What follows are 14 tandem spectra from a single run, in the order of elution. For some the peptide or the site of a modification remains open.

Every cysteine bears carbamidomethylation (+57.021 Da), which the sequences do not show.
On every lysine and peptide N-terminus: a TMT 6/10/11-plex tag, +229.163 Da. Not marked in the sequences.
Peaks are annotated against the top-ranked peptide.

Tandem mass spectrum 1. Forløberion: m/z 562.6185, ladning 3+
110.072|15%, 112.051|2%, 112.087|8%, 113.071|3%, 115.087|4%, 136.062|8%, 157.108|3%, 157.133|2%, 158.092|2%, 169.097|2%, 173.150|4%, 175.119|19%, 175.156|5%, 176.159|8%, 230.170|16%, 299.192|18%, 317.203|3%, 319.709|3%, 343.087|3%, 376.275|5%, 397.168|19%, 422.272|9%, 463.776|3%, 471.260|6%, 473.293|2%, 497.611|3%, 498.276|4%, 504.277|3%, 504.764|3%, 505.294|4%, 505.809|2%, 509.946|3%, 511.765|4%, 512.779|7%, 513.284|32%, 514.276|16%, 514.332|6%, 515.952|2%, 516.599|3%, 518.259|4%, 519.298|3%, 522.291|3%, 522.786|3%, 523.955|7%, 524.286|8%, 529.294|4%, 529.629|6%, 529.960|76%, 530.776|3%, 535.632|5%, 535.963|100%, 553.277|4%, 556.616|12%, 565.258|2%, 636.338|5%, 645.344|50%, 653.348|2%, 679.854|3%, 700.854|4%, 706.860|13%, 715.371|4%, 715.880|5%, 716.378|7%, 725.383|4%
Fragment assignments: [(110.07, "imm(H)"), (112.09, "imm(R-NH3)"), (157.11, "y1-H2O"), (158.09, "y1-NH3"), (175.12, "y1"), (230.17, "tag ion"), (397.17, "b1"), (511.77, "y11²⁺"), (514.28, "y6"), (529.96, "precursor-H3PO4³⁺"), (556.62, "precursor-H2O³⁺"), (565.26, "b3"), (636.34, "y14-H2O²⁺"), (645.34, "y14²⁺"), (653.35, "y7-NH3")]
Top hit: S(+79.97)PAVASGHRPGAGGR
Confidence: very likely

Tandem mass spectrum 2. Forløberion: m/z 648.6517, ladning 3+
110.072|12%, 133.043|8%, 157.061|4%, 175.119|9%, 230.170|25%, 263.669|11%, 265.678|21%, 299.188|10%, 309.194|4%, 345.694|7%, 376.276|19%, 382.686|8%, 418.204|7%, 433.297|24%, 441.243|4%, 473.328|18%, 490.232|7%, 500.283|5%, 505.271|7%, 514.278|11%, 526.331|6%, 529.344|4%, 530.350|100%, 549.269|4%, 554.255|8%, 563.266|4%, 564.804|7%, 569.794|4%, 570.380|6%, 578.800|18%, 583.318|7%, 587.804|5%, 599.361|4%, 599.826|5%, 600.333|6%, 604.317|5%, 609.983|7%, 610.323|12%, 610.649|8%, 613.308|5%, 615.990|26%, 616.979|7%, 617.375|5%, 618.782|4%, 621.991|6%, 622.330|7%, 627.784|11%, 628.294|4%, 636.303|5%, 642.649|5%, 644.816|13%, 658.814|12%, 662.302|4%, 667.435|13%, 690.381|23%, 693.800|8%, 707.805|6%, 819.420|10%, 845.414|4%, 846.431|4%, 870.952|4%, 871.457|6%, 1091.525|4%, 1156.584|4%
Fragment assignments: [(133.04, "imm(C(cam))"), (230.17, "tag ion"), (263.67, "b3-H3PO4²⁺"), (265.68, "y3²⁺"), (299.19, "b4-H3PO4²⁺"), (345.69, "y4²⁺"), (376.28, "y1"), (382.69, "b5-H2O²⁺"), (418.20, "b6-H2O²⁺"), (433.30, "y2"), (490.23, "b8-H2O²⁺"), (514.28, "b9-H3PO4²⁺"), (526.33, "b3-H3PO4"), (530.35, "y3"), (554.26, "b9-H2O²⁺"), (563.27, "b9²⁺"), (578.80, "b10-H3PO4²⁺"), (615.99, "precursor-H3PO4³⁺"), (618.78, "b10-H2O²⁺"), (627.78, "b10²⁺"), (642.65, "precursor-H2O³⁺"), (658.81, "b11-H3PO4²⁺"), (690.38, "y4"), (707.81, "b11²⁺"), (819.42, "y5"), (1091.53, "y8"), (1156.58, "b10-H3PO4")]
Top hit: RAS(+79.97)ASAGSQECPGK
Confidence: very likely

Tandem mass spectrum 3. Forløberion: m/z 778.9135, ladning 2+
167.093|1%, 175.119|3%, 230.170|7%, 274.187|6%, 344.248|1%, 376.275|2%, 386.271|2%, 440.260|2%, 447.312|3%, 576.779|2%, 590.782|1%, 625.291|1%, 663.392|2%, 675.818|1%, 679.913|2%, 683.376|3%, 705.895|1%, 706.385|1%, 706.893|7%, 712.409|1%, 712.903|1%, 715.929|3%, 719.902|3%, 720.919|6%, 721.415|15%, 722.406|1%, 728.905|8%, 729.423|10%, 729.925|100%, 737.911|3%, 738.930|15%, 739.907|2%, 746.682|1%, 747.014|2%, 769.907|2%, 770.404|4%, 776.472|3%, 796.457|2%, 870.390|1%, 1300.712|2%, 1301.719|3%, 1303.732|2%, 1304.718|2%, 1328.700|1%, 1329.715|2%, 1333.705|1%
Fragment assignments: [(230.17, "tag ion"), (376.28, "y1"), (386.27, "b1"), (447.31, "y2"), (663.39, "y4"), (683.38, "b4-H3PO4"), (729.93, "precursor-H3PO4²⁺"), (769.91, "precursor-H2O²⁺"), (770.40, "precursor-NH3²⁺"), (776.47, "y5"), (796.46, "b5-H3PO4")]
Top hit: RNNS(+79.97)ISEAK
Confidence: near certain

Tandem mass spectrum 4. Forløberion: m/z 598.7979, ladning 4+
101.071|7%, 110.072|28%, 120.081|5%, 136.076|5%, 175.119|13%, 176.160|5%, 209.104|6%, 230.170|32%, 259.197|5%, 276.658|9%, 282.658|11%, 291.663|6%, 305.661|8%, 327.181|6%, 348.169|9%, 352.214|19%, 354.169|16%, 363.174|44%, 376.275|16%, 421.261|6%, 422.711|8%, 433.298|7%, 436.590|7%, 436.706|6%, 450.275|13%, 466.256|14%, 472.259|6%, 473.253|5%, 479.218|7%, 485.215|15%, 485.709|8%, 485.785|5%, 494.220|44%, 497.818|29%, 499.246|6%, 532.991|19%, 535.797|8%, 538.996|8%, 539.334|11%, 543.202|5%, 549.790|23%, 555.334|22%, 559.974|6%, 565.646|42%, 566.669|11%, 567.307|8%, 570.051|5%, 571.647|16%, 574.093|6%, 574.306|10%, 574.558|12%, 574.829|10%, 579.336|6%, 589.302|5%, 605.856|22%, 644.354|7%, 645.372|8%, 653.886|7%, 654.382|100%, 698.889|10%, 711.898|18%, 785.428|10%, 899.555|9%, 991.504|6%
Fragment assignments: [(110.07, "imm(H)"), (120.08, "imm(F)"), (230.17, "tag ion"), (305.66, "b4-H3PO4²⁺"), (363.17, "b5-H3PO4²⁺"), (376.28, "y1"), (436.59, "y8³⁺"), (436.71, "b6-H3PO4²⁺"), (473.25, "b3-H3PO4"), (494.22, "b7-H3PO4²⁺"), (497.82, "y5²⁺"), (555.33, "y6²⁺"), (574.31, "precursor-H3PO4⁴⁺"), (574.56, "precursor-H3PO4⁴⁺ 13C"), (605.86, "y7²⁺"), (645.37, "y8-H2O²⁺"), (654.38, "y8²⁺"), (711.90, "y9²⁺"), (785.43, "y10²⁺")]
Top hit: S(+79.97)SSHDFDPTDSSSKK
Confidence: toss-up
Other candidates: SS(+79.97)SHDFDPTDSSSKK [long shot]; SSS(+79.97)HDFDPTDSSSKK [long shot]
Same sequence; the site is what is uncertain.

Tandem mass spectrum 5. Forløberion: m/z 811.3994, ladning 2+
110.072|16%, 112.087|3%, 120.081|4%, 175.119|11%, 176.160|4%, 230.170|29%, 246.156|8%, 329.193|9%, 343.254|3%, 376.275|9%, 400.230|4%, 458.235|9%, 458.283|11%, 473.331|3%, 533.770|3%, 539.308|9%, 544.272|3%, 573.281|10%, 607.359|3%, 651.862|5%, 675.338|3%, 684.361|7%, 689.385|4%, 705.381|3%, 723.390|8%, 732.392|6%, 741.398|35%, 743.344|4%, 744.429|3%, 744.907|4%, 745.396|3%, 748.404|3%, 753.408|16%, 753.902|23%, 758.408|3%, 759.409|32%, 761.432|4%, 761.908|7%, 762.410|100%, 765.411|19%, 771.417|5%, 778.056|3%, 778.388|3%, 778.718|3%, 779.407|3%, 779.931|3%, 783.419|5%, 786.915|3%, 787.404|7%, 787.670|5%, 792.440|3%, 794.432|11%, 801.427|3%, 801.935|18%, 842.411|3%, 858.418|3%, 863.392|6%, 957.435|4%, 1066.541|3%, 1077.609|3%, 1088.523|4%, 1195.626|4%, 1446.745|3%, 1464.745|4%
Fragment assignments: [(112.09, "imm(R-NH3)"), (175.12, "y1"), (230.17, "tag ion"), (329.19, "y3"), (343.25, "b1"), (458.28, "b2"), (533.77, "y11-H3PO4²⁺"), (741.40, "b5-H2O"), (759.41, "b5"), (762.41, "precursor-H3PO4²⁺"), (765.41, "y8-H3PO4"), (863.39, "y8"), (1066.54, "y11-H3PO4"), (1195.63, "b10-H3PO4")]
Top hit: LDSVDGPGRS(+79.97)PGR
Confidence: very likely

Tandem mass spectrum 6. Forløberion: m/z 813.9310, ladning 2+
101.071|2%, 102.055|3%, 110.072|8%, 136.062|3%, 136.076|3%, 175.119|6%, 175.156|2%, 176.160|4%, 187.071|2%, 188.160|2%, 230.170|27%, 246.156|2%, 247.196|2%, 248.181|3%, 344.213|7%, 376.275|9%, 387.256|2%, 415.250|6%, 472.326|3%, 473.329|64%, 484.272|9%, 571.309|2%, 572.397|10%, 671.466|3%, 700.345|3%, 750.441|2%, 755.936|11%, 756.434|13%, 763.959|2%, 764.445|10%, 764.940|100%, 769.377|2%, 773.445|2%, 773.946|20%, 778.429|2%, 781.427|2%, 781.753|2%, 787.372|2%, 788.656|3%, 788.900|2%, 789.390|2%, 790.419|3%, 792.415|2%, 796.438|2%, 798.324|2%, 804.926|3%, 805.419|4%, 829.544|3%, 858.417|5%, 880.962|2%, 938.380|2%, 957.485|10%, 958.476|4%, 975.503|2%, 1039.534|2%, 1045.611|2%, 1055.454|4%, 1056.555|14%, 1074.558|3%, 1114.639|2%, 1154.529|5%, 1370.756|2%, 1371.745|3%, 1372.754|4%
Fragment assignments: [(102.06, "imm(E)"), (230.17, "tag ion"), (344.21, "b1"), (376.28, "y1"), (387.26, "a2"), (415.25, "b2"), (473.33, "y2"), (484.27, "b3-H3PO4"), (571.31, "b4-H3PO4"), (572.40, "y3"), (671.47, "y4"), (700.35, "b5-H3PO4"), (764.94, "precursor-H3PO4²⁺"), (787.37, "b6-H3PO4"), (798.32, "b5"), (804.93, "precursor-H2O²⁺"), (805.42, "precursor-NH3²⁺"), (858.42, "b7-H3PO4"), (938.38, "b7-H2O"), (957.49, "b8-H3PO4"), (1045.61, "y8"), (1055.45, "b8"), (1056.56, "b9-H3PO4"), (1114.64, "y9-H3PO4"), (1154.53, "b9")]
Top hit: NAS(+79.97)SESAVVPK
Confidence: near certain

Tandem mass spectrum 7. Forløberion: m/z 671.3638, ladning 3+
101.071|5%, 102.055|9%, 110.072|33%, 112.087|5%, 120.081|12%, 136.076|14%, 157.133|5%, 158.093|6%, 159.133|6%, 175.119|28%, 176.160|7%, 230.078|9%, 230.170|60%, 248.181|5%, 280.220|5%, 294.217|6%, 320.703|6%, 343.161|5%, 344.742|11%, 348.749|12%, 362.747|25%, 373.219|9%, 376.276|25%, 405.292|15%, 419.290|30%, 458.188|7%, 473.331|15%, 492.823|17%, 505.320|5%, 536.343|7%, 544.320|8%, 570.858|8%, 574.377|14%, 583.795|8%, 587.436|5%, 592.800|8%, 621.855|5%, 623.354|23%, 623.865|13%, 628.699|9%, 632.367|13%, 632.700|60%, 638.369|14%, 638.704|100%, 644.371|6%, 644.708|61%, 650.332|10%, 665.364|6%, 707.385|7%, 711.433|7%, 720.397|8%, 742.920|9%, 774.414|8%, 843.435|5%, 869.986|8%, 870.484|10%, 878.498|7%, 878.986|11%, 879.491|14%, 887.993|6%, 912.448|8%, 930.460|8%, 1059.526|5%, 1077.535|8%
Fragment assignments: [(102.06, "imm(E)"), (110.07, "imm(H)"), (112.09, "imm(R-NH3)"), (120.08, "imm(F)"), (158.09, "y1-NH3"), (175.12, "y1"), (230.17, "tag ion"), (294.22, "b1²⁺"), (362.75, "b2²⁺"), (419.29, "b3²⁺"), (492.82, "b4²⁺"), (536.34, "b5²⁺"), (544.32, "y5"), (638.70, "precursor-H3PO4³⁺"), (665.36, "precursor-H2O³⁺"), (742.92, "b9-H3PO4²⁺"), (774.41, "y7"), (843.44, "y8-H3PO4"), (930.46, "y9-H3PO4"), (1077.54, "y10-H3PO4")]
Top hit: KHLFSS(+79.97)TENLAAR
Confidence: very likely

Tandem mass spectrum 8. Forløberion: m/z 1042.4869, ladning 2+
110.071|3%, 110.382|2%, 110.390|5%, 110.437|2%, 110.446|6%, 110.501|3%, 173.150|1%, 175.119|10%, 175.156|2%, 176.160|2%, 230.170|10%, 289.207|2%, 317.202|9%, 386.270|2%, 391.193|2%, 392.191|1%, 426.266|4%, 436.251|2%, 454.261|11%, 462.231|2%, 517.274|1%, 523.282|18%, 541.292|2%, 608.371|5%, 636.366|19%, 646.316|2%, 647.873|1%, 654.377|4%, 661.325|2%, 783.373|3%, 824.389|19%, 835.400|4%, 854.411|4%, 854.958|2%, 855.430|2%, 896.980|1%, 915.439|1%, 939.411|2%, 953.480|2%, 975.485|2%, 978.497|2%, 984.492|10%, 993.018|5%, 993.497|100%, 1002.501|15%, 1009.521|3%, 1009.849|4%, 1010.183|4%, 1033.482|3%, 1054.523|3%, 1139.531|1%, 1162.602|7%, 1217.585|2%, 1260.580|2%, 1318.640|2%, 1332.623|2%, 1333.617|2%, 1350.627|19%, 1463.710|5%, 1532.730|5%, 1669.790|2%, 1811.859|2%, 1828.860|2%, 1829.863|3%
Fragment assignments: [(110.07, "imm(H)"), (175.12, "y1"), (230.17, "tag ion"), (289.21, "a1"), (317.20, "b1"), (391.19, "y3"), (426.27, "a2"), (436.25, "b2-H2O"), (454.26, "b2"), (462.23, "y4"), (523.28, "b3-H3PO4"), (636.37, "b4-H3PO4"), (661.33, "y6"), (824.39, "y7"), (835.40, "y15-H3PO4²⁺"), (939.41, "y8"), (993.50, "precursor-H3PO4²⁺"), (1033.48, "precursor-H2O²⁺"), (1139.53, "y10"), (1162.60, "b9-H3PO4"), (1260.58, "b9"), (1332.62, "y12-H2O"), (1333.62, "y12-H2O 13C"), (1350.63, "y12"), (1463.71, "y13"), (1532.73, "y14-H3PO4"), (1669.79, "y15-H3PO4"), (1811.86, "b15-H3PO4")]
Top hit: SHS(+79.97)LPNSLDYAQASER
Confidence: near certain

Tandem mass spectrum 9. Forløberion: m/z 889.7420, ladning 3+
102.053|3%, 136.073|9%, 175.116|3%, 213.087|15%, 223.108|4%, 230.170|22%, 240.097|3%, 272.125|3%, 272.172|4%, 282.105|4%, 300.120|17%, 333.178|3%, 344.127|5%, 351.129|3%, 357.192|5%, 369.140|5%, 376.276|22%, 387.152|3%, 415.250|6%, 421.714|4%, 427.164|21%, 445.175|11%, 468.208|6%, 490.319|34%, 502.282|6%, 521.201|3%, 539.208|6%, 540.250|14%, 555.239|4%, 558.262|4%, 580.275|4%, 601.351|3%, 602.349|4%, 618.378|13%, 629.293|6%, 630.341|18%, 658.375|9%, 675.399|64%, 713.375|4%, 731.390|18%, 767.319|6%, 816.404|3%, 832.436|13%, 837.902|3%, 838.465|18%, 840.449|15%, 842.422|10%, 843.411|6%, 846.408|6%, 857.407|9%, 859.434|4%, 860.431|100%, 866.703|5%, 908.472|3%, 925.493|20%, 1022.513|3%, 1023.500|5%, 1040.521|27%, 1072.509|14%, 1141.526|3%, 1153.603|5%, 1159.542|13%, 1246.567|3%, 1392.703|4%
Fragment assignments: [(136.07, "imm(Y)"), (213.09, "PD internal"), (230.17, "tag ion"), (300.12, "PDS internal"), (376.28, "y1"), (387.15, "PDSS internal"), (415.25, "b2"), (490.32, "y2"), (502.28, "b3"), (601.35, "y3-NH3"), (602.35, "a4"), (618.38, "y3"), (630.34, "b4"), (658.38, "y4-NH3"), (675.40, "y4"), (713.38, "b5-H2O"), (731.39, "b5"), (832.44, "a6"), (838.47, "y5"), (842.42, "b6-H2O"), (843.41, "b6-NH3"), (860.43, "b6"), (908.47, "y6-NH3"), (925.49, "y6"), (1022.51, "y7-H2O"), (1023.50, "y7-NH3"), (1040.52, "y7"), (1072.51, "b8"), (1141.53, "b9-H2O"), (1153.60, "y8"), (1159.54, "b9"), (1246.57, "b10")]
Top hit: ANSQTEPDSSS(+79.97)TLDSYGQNK
Confidence: likely
Other candidates: ANSQTEPDSSST(+79.97)LDSYGQNK [long shot]; ANSQTEPDSS(+79.97)STLDSYGQNK [long shot]
Same sequence; the site is what is uncertain.

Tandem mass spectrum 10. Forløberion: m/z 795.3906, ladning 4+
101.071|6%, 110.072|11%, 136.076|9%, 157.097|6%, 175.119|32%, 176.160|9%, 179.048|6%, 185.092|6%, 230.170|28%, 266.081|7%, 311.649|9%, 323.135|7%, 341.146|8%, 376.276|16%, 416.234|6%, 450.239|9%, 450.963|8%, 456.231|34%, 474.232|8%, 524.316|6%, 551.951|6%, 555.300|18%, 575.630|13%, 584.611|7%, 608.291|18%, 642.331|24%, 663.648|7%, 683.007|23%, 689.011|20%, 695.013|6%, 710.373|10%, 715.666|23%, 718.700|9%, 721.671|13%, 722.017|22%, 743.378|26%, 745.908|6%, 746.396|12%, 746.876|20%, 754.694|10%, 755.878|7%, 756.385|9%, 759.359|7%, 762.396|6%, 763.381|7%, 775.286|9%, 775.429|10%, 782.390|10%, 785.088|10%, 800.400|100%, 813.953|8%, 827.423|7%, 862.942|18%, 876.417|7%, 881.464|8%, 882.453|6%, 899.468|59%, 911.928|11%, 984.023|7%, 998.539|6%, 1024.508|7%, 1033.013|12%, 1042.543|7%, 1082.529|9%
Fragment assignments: [(110.07, "imm(H)"), (136.08, "imm(Y)"), (157.10, "VG internal"), (175.12, "y1"), (185.09, "PS internal"), (230.17, "tag ion"), (311.65, "b3-H3PO4²⁺"), (450.24, "y9²⁺"), (456.23, "y4"), (474.23, "b6-H3PO4²⁺"), (555.30, "y5"), (584.61, "b10³⁺"), (608.29, "b11³⁺"), (642.33, "y6"), (710.37, "b8-H3PO4²⁺"), (743.38, "y7"), (759.36, "b8²⁺"), (782.39, "y8-H2O"), (800.40, "y8"), (827.42, "b10-H3PO4²⁺"), (862.94, "b11-H3PO4²⁺"), (876.42, "b10²⁺"), (881.46, "y9-H2O"), (899.47, "y9"), (911.93, "b11²⁺"), (998.54, "y10")]
Top hit: S(+79.97)RS(+79.97)PLDKDAYAPSSSVVGTSVGSHR
Confidence: near certain

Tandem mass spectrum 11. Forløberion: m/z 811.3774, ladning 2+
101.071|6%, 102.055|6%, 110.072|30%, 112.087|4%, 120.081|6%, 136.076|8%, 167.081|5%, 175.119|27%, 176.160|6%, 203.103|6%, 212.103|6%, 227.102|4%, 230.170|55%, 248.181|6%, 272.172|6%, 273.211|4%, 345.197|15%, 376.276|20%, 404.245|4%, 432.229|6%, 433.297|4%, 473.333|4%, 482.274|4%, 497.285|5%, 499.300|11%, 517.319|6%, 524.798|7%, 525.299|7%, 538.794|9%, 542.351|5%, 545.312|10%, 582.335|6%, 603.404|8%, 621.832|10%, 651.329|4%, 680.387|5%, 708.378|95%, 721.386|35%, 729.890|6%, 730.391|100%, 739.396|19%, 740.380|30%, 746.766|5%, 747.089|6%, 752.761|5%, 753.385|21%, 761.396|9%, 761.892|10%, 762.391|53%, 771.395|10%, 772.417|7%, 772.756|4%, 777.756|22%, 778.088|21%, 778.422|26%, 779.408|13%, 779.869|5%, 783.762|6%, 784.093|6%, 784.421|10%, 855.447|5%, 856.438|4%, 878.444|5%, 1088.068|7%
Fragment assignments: [(112.09, "imm(R-NH3)"), (136.08, "imm(Y)"), (175.12, "y1"), (230.17, "tag ion"), (345.20, "b1"), (432.23, "b2"), (482.27, "y4-NH3"), (499.30, "y4"), (517.32, "a3"), (545.31, "b3"), (582.34, "y5-CH4SO"), (708.38, "b4"), (762.39, "precursor-H3PO4²⁺"), (878.44, "b6-H3PO4")]
Top hit: DSLYTS(+79.97)M(+15.99)PNLR
Confidence: very likely
Other candidates: DSLYT(+79.97)SM(+15.99)PNLR [long shot]
Same sequence; the site is what is uncertain.

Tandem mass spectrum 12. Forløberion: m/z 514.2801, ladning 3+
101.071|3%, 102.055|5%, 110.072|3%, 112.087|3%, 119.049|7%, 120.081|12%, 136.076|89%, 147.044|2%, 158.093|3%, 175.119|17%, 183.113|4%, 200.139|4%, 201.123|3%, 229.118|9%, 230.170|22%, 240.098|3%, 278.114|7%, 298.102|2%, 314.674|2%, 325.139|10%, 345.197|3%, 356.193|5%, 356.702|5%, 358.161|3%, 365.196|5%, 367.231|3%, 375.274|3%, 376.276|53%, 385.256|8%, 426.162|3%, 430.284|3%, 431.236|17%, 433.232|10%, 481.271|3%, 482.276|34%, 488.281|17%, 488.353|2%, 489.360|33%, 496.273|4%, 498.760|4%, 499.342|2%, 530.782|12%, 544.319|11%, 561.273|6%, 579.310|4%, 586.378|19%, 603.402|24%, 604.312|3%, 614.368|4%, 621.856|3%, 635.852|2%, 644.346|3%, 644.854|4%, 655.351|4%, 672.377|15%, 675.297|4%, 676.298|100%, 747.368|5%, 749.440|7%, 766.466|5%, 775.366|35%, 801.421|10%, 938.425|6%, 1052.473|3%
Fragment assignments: [(102.06, "imm(E)"), (136.08, "imm(Y)"), (230.17, "tag ion"), (278.11, "YN internal"), (345.20, "b1"), (376.28, "y1"), (482.28, "y6-NH3²⁺"), (489.36, "y2"), (561.27, "b3"), (586.38, "y3-NH3"), (603.40, "y3"), (676.30, "b4"), (747.37, "a5"), (749.44, "y4-NH3"), (766.47, "y4"), (775.37, "b5"), (938.43, "b6"), (1052.47, "b7")]
Top hit: DSEDVYNLK
Confidence: near certain

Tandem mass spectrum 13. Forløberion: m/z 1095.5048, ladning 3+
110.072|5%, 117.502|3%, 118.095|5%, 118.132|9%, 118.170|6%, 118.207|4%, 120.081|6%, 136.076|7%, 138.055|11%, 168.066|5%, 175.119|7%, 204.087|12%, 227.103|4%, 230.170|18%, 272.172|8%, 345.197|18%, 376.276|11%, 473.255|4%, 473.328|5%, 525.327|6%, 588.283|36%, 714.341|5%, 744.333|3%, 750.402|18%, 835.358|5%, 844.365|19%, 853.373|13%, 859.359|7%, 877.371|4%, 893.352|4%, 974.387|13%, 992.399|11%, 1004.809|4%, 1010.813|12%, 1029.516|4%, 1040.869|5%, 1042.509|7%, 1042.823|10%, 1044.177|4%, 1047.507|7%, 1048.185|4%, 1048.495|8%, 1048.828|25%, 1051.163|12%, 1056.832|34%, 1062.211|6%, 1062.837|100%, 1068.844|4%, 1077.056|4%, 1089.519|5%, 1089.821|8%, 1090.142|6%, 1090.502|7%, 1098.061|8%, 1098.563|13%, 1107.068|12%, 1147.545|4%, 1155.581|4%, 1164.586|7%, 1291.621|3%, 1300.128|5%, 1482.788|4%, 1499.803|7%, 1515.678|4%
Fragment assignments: [(175.12, "y1"), (230.17, "tag ion"), (272.17, "y2"), (345.20, "b1"), (473.26, "b2"), (525.33, "y4"), (588.28, "b3"), (744.33, "b5-H3PO4"), (750.40, "y13²⁺"), (844.37, "b13-H3PO4²⁺"), (859.36, "b6-H3PO4"), (893.35, "b13²⁺"), (974.39, "b7-H3PO4"), (1062.84, "precursor-H3PO4³⁺"), (1089.82, "precursor-NH3³⁺"), (1098.06, "y19-H2O²⁺"), (1098.56, "y19-NH3²⁺"), (1107.07, "y19²⁺"), (1155.58, "y20-H2O²⁺"), (1164.59, "y20²⁺"), (1300.13, "y23-H3PO4²⁺"), (1499.80, "y13")]
Top hit: DQDSS(+79.97)DDERALEDWVSSETTALPRPR
Confidence: toss-up
Other candidates: DQDS(+79.97)SDDERALEDWVSSETTALPRPR [long shot]
Same sequence; the site is what is uncertain.

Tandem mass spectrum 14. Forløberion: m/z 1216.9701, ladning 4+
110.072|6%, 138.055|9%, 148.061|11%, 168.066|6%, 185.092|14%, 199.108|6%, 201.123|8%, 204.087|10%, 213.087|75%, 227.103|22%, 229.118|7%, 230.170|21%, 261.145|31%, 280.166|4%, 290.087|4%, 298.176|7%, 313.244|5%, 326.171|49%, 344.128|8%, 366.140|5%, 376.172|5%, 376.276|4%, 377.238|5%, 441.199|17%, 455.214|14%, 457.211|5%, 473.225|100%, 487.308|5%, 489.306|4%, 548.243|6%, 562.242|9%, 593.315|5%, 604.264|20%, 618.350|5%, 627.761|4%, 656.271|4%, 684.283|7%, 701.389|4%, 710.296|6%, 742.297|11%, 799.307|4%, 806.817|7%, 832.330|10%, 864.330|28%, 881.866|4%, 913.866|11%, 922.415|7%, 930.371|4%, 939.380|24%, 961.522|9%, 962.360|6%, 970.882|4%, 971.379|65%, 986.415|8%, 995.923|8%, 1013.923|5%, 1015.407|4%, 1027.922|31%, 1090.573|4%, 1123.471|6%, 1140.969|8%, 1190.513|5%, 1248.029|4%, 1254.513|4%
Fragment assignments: [(110.07, "imm(H)"), (148.06, "y1"), (185.09, "PD-CO internal"), (199.11, "PE-CO internal"), (201.12, "DL-CO internal"), (213.09, "PD internal"), (227.10, "PE internal"), (229.12, "DL internal"), (230.17, "tag ion"), (261.15, "y2"), (326.17, "DLP internal"), (344.13, "MPD internal"), (376.17, "y3"), (377.24, "b1"), (441.20, "PEVD internal"), (455.21, "y4-H2O"), (457.21, "MPDL internal"), (473.23, "y4"), (487.31, "EK internal"), (489.31, "KM internal"), (562.24, "b7²⁺"), (593.32, "b3"), (604.26, "y5"), (618.35, "EKM internal"), (627.76, "b8²⁺"), (656.27, "b9²⁺"), (701.39, "KMPD internal"), (742.30, "b11²⁺"), (806.82, "b12²⁺"), (864.33, "b13²⁺"), (913.87, "b14²⁺"), (922.42, "b6-CH4SO"), (961.52, "y6"), (971.38, "b15²⁺"), (986.42, "b6"), (1027.92, "b16²⁺"), (1090.57, "y7"), (1123.47, "b7"), (1140.97, "b18²⁺"), (1190.51, "b19²⁺"), (1254.51, "b8")]
Top hit: FSEM(+15.99)MDHMGGDEDVDLPEVDGADDDS(+79.97)QDS(+79.97)DDEKMPDLE
Confidence: toss-up
Other candidates: FSEMM(+15.99)DHMGGDEDVDLPEVDGADDDS(+79.97)QDS(+79.97)DDEKMPDLE [toss-up]
Same sequence; the site is what is uncertain.

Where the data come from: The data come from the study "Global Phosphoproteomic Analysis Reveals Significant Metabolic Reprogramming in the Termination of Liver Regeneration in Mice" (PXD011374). The sample originates from Mus musculus. The study maps protein phosphorylation in mouse liver at day 5 after partial hepatectomy, the termination phase of liver regeneration. It compares this with control liver. Samples were TMT-labelled and pooled, fractionated by high-pH reverse-phase chromatography, and phosphopeptides were enriched before LC-MS/MS. Liver lysed in 8 M urea, reduced, alkylated and trypsin-digested. Peptides TMT-labelled and pooled, fractionated by high-pH reverse-phase HPLC into 12 fractions, IMAC phosphopeptide enrichment, then LC-MS/MS on a Q Exactive Plus. Sample conditions: material: liver; extract: phosphopeptides (IMAC enrichment). The peptides result from digestion with trypsin. MS/MS on Q Exactive Plus, fragmentation by HCD.